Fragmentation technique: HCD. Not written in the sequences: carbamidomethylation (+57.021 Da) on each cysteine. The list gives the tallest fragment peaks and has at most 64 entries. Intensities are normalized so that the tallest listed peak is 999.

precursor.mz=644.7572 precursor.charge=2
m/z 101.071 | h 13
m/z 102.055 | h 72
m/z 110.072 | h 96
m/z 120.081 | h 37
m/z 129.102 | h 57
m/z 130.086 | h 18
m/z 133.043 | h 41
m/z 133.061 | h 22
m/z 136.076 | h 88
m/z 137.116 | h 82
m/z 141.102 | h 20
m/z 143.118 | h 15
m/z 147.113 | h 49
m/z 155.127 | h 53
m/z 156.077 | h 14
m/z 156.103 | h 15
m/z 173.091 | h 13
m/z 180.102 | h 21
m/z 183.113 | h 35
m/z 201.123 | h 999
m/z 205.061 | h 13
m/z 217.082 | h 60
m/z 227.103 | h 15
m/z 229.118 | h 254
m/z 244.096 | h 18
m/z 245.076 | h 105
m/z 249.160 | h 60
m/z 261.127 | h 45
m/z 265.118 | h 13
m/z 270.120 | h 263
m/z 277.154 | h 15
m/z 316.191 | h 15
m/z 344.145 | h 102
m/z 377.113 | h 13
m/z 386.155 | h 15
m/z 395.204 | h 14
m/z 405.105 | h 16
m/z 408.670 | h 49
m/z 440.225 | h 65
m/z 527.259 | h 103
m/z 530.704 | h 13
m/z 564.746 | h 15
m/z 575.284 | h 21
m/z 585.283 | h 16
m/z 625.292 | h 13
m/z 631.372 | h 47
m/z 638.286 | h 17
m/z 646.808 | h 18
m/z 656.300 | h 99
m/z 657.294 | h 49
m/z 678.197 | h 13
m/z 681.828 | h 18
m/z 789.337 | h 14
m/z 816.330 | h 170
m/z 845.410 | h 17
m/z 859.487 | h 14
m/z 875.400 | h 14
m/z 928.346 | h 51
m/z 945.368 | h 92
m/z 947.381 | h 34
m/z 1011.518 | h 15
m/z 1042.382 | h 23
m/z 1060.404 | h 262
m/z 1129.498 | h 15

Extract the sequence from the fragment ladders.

The precursor m/z of 644.7572 at charge 2+ translates to a neutral mass of 1287.500 Da.

y fragments, read from the C-terminus, starting with one water and one proton (19.018):
y1 133.061: +114.043 = N
y2 270.120: +137.059 = H
y4 440.225: +170.105 = maybe A + V, or G + L/I; order not shown
y5 527.259: +87.034 = S
y6 656.300: +129.041 = E
y7 816.330: +160.030 = C(+57.02)
y8 945.368: +129.038 = E
y9 1060.404: +115.036 = D
MH+ exceeds the last y ion by 228.10, corresponding to maybe D + L/I, or E + V, or M + P, or N + N; order not shown

In the b series, reading runs from the N-terminus and begins at a proton (1.007):
b2 229.118: +228.111 = maybe D + L/I, or E + V, or M + P; order not shown
b3 344.145: +115.027 = D

Reading, N- to C-terminus: <gap 228.111>DECES<gap 170.105>HN (unresolved stretches are given as masses).

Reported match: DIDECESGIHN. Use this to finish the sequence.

DI accounts for the 228.111 gap (calc. 228.111).
GI accounts for the 170.105 gap (calc. 170.106).
The whole peptide comes to 1287.504 Da, against 1287.500 measured.

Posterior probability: 0.90
Assignments:
102.06,imm. E
110.07,imm. H
133.04,imm. C(cam)
133.06,y1
201.12,a2
217.08,int(ES)
229.12,b2
245.08,int(DE)
270.12,y2
344.15,b3
377.11,int(CES)
395.20,int(SGIH)
405.11,int(DEC)
408.67,y7++
440.23,y4
527.26,y5
530.70,y9++
638.29,y6-H2O
656.30,y6
816.33,y7
928.35,y8-NH3
945.37,y8
1042.38,y9-H2O
1060.40,y9